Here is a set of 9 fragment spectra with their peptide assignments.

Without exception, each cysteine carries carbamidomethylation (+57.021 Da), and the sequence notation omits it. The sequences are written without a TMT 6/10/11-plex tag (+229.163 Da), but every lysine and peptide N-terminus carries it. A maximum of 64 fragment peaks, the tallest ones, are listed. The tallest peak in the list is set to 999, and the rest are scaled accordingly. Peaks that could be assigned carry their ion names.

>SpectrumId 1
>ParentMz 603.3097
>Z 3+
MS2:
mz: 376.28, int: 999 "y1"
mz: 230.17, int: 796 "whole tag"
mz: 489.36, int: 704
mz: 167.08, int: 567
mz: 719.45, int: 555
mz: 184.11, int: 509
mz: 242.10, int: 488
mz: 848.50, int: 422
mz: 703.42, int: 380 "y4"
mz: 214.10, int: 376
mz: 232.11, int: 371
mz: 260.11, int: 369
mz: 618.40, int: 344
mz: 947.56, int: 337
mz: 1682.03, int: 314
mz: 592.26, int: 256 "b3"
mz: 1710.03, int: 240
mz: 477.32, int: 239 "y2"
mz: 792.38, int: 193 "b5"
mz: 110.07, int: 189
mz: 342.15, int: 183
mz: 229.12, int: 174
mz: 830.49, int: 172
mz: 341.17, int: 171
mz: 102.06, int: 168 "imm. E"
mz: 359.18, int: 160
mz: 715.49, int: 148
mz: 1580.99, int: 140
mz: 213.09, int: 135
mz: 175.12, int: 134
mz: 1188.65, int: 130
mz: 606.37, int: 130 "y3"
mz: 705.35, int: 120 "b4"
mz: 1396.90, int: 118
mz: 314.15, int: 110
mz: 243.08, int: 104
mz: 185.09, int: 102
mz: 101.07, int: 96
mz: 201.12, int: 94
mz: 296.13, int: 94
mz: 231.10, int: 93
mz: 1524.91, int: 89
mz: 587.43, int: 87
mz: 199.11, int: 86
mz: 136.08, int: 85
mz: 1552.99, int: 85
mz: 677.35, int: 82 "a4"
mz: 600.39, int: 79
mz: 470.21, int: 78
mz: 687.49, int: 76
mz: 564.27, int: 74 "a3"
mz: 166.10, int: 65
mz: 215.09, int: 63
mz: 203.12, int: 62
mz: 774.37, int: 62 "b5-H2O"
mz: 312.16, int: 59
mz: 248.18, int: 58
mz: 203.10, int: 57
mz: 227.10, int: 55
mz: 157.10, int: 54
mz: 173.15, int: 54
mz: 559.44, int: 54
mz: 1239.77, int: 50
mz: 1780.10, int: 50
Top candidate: DSCISPSEPETK
Confidence in the match: 99%
Modified residues: only the fixed ones | Elemental formula: C70[13C]8H128N16[15N]2O28S | Calculated mass: 1806.9075 Da | Share of listed intensity explained: 27% | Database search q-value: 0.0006

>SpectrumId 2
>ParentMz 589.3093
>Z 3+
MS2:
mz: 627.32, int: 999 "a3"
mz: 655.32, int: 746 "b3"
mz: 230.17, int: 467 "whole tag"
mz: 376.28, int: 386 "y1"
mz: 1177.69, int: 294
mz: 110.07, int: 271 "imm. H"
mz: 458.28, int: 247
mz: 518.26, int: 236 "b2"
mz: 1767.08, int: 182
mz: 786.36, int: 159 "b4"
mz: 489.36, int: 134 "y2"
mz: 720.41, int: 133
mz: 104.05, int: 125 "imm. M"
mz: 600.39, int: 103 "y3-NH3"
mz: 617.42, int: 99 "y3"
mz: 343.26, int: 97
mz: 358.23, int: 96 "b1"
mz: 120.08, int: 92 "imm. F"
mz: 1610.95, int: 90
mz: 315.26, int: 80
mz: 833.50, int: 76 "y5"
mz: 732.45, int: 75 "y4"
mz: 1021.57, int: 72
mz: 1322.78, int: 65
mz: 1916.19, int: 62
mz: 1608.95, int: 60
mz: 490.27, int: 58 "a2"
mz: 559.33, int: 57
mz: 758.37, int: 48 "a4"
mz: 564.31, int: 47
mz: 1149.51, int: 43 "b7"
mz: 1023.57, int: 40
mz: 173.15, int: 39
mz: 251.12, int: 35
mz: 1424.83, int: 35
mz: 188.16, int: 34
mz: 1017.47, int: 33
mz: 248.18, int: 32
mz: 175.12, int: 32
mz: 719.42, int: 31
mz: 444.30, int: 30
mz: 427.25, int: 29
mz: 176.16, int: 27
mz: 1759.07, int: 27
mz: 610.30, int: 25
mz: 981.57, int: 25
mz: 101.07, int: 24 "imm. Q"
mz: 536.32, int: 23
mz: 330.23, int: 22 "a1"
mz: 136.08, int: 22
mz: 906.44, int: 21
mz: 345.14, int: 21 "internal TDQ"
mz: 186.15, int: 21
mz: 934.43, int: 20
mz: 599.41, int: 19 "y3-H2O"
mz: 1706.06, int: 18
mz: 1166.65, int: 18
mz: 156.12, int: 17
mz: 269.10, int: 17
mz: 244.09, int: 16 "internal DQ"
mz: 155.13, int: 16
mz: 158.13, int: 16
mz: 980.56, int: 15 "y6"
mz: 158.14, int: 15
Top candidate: QCHMFTDQIK
Confidence in the match: 99%
Modified residues: only the fixed ones | Elemental formula: C71[13C]8H126N18[15N]2O21S2 | Calculated mass: 1764.9057 Da | Share of listed intensity explained: 66% | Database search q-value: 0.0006

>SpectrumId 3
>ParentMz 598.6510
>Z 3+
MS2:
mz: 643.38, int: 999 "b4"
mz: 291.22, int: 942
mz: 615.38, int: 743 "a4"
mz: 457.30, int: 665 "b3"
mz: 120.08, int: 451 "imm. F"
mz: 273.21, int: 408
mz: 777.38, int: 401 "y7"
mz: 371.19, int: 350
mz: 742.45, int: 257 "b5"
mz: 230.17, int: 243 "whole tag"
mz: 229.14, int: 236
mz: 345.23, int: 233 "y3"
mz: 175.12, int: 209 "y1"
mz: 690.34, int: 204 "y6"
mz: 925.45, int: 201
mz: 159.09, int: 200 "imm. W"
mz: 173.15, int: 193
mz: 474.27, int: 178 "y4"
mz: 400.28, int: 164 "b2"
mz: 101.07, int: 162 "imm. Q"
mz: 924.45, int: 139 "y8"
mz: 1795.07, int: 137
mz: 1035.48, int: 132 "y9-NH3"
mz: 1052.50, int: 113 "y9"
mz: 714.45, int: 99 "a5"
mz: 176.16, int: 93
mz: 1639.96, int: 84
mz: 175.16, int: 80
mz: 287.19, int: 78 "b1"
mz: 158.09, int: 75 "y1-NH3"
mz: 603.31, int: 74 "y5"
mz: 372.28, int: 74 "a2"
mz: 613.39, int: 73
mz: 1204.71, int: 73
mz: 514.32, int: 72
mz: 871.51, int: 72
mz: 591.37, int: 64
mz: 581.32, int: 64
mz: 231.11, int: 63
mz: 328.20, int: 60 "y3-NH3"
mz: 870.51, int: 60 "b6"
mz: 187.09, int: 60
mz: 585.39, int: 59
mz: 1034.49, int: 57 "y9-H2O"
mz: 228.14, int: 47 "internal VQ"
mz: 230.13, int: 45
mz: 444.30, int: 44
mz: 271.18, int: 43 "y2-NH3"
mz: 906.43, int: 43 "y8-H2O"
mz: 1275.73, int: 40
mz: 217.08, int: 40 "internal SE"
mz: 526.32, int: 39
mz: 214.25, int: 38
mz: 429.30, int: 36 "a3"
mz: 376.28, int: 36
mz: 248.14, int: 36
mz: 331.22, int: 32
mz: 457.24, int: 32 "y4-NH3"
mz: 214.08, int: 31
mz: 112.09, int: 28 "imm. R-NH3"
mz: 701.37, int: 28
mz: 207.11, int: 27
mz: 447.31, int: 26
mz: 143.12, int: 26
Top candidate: GLGWVQFSSEEGLR
Confidence in the match: 99%
Modified residues: only the fixed ones | Elemental formula: C78[13C]4H125N20[15N]O24 | Calculated mass: 1792.9311 Da | Share of listed intensity explained: 63% | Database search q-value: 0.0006

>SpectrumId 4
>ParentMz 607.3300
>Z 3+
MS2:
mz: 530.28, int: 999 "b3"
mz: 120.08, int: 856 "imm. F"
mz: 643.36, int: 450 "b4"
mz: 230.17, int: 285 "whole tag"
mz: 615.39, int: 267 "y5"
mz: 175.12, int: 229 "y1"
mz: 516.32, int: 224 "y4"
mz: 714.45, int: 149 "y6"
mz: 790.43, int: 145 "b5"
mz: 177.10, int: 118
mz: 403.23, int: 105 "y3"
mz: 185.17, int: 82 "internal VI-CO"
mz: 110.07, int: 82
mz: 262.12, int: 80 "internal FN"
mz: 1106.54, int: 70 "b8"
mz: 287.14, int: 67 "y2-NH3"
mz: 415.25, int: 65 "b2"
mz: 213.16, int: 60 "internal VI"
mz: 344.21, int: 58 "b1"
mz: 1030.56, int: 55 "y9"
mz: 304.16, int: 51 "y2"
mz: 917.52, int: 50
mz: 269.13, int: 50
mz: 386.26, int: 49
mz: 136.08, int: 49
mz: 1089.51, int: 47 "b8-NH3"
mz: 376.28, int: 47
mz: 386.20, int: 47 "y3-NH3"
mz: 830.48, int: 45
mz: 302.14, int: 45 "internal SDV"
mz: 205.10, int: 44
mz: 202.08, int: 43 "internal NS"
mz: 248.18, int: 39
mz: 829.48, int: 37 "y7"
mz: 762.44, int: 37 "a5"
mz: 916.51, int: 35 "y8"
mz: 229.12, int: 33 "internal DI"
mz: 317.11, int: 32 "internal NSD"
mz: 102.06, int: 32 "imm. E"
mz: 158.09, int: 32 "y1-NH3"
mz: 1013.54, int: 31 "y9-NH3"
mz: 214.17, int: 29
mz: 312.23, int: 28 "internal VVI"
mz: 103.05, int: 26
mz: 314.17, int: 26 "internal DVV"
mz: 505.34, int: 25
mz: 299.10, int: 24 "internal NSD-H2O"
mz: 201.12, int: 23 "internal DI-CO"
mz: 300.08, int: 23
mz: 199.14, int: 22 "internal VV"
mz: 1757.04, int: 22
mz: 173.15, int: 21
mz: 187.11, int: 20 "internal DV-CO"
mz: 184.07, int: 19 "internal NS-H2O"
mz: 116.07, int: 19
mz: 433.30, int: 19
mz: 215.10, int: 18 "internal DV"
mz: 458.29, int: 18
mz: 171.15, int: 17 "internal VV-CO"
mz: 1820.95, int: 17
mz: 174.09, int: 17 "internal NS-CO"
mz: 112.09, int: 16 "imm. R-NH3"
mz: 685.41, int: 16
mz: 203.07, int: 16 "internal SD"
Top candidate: NADIFNSDVVIVER
Confidence in the match: 99%
Modified residues: only the fixed ones | Elemental formula: C77[13C]4H131N20[15N]O26 | Calculated mass: 1818.9679 Da | Share of listed intensity explained: 86% | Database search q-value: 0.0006

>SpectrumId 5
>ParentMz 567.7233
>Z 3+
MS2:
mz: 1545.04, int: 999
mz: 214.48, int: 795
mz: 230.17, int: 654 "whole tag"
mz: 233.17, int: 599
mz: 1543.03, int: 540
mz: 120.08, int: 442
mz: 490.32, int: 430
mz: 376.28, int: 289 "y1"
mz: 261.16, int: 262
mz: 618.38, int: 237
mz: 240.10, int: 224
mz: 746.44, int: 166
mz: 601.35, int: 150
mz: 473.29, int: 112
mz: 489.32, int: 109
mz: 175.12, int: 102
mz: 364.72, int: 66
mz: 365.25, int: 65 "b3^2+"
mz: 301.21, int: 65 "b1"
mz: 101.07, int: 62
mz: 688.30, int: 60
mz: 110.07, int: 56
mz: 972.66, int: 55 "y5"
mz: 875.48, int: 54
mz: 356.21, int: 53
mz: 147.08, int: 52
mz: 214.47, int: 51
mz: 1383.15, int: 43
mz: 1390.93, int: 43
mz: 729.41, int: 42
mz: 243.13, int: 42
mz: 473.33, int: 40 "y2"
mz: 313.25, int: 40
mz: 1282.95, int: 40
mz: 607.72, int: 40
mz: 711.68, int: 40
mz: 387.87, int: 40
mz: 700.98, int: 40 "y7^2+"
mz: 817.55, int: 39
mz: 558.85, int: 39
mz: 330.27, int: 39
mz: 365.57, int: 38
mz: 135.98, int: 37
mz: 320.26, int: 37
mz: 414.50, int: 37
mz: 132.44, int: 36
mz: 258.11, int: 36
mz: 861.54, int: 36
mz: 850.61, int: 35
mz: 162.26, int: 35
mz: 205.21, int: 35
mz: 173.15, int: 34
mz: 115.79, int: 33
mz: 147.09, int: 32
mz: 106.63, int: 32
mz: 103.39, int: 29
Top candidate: AKAAAKPK
Confidence in the match: 85%
Next best: other 15%
Modified residues: only the fixed ones | Elemental formula: C67[13C]16H145N15[15N]4O17 | Calculated mass: 1700.1484 Da | Share of listed intensity explained: 15% | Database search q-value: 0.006

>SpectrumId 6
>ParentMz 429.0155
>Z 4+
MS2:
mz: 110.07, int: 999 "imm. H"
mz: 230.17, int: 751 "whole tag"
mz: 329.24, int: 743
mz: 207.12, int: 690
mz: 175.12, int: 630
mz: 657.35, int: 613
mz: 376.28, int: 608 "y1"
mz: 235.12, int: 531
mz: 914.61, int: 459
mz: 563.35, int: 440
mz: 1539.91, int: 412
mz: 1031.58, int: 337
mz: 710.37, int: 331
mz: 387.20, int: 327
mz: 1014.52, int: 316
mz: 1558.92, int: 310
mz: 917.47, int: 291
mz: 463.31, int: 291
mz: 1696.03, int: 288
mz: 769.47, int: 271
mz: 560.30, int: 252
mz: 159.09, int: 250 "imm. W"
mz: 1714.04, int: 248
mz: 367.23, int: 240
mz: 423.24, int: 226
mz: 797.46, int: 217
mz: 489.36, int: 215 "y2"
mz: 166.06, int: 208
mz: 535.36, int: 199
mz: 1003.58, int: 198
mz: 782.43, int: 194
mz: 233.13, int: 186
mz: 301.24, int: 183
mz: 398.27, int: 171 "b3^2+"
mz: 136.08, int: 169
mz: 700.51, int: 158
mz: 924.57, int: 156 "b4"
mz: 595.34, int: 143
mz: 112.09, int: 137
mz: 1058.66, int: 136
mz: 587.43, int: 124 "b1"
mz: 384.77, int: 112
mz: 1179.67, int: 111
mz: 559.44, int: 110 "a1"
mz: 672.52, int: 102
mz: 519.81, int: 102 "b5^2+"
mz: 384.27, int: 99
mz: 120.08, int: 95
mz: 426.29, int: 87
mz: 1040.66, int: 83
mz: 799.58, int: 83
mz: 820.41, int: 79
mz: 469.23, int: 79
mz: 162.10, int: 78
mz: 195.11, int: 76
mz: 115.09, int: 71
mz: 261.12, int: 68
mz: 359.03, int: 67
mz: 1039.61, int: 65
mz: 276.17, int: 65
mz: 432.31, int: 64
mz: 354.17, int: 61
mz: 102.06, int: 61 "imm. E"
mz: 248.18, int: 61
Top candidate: KAHENWLK
Confidence in the match: 99%
Modified residues: only the fixed ones | Elemental formula: C71[13C]12H132N17[15N]3O18 | Calculated mass: 1712.0342 Da | Share of listed intensity explained: 23% | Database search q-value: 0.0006

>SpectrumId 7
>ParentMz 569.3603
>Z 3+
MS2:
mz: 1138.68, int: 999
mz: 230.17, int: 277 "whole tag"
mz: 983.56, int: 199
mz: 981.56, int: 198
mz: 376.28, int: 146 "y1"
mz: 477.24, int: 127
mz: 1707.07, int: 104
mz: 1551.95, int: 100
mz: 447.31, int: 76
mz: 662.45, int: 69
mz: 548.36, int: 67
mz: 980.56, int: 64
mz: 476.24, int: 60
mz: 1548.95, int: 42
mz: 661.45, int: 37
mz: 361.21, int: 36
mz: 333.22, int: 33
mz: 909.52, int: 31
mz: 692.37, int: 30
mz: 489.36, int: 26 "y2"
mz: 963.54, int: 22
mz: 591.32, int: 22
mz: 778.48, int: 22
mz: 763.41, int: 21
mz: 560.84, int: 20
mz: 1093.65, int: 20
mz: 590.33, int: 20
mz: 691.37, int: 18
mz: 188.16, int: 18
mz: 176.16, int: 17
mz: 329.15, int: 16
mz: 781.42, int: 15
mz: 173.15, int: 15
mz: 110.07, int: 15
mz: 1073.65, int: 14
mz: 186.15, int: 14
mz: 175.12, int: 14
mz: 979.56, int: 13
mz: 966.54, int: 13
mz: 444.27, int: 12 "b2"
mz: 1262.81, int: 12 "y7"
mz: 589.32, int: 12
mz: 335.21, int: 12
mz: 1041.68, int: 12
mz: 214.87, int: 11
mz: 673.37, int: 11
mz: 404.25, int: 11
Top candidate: VDEVKSTIK
Confidence in the match: 90%
Modified residues: only the fixed ones | Elemental formula: C68[13C]12H139N14[15N]3O22 | Calculated mass: 1705.0594 Da | Share of listed intensity explained: 15% | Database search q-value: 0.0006

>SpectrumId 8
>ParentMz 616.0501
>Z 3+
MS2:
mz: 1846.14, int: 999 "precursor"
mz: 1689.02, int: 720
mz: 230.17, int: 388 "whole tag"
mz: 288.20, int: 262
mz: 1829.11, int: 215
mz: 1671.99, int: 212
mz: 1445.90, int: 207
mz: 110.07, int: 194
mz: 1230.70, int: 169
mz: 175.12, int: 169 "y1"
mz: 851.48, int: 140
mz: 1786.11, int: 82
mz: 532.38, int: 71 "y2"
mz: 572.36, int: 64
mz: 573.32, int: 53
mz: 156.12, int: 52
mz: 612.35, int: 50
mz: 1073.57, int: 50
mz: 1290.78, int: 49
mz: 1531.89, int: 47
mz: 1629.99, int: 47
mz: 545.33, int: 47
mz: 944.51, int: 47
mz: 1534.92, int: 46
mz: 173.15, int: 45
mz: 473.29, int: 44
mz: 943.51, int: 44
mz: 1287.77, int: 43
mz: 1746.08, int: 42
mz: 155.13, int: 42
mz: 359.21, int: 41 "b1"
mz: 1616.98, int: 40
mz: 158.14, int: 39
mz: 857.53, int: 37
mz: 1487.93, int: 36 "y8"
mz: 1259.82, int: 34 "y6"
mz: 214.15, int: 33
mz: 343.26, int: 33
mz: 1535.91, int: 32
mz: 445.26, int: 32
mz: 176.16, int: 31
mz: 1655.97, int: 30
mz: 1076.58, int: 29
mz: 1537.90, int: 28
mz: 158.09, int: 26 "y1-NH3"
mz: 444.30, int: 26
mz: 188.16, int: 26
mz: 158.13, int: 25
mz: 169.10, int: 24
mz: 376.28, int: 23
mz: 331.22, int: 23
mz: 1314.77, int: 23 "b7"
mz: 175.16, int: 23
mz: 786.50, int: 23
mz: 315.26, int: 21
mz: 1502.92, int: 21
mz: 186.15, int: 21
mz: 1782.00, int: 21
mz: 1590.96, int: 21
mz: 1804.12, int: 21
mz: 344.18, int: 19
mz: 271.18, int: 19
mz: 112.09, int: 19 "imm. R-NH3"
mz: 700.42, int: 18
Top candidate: EVEKLQEKR
Confidence in the match: 90%
Modified residues: only the fixed ones | Elemental formula: C73[13C]12H147N18[15N]3O23 | Calculated mass: 1845.1292 Da | Share of listed intensity explained: 32% | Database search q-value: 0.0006

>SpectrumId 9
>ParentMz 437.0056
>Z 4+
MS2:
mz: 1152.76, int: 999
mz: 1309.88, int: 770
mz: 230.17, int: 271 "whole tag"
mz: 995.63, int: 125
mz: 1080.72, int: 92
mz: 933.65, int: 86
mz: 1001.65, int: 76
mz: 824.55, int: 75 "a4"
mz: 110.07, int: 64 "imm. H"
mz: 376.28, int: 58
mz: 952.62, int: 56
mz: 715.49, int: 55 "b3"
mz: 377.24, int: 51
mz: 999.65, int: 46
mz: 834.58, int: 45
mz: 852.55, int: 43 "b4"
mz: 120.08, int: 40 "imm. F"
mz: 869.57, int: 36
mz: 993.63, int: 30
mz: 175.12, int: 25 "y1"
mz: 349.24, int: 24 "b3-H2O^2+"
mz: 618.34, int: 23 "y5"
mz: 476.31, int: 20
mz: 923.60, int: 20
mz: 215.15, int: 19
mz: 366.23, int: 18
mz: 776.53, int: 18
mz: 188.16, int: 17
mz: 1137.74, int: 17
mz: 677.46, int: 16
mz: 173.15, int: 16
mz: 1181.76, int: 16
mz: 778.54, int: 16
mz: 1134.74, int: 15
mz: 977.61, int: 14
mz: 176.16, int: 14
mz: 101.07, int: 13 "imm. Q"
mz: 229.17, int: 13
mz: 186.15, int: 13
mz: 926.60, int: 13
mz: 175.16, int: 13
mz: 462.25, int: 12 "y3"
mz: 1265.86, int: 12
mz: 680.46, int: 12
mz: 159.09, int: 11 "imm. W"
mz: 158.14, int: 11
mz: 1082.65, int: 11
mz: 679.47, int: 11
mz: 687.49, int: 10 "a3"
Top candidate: KAGHQFGVTWR
Confidence in the match: 90%
Modified residues: only the fixed ones | Elemental formula: C75[13C]8H127N21[15N]2O18 | Calculated mass: 1743.9939 Da | Share of listed intensity explained: 19% | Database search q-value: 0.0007

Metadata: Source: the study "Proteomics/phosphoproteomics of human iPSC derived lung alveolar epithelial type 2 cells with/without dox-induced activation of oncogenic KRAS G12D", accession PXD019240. The specimen is from Homo sapiens. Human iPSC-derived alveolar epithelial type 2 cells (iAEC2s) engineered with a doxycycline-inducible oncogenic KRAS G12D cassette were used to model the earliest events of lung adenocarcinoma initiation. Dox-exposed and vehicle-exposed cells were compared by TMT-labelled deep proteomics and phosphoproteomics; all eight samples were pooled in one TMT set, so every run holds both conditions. The peptides come from proteins digested with trypsin. Recorded on Q Exactive HF-X. Multiply charged fragments may be listed at their singly charged m/z, since the data were charge-deconvoluted.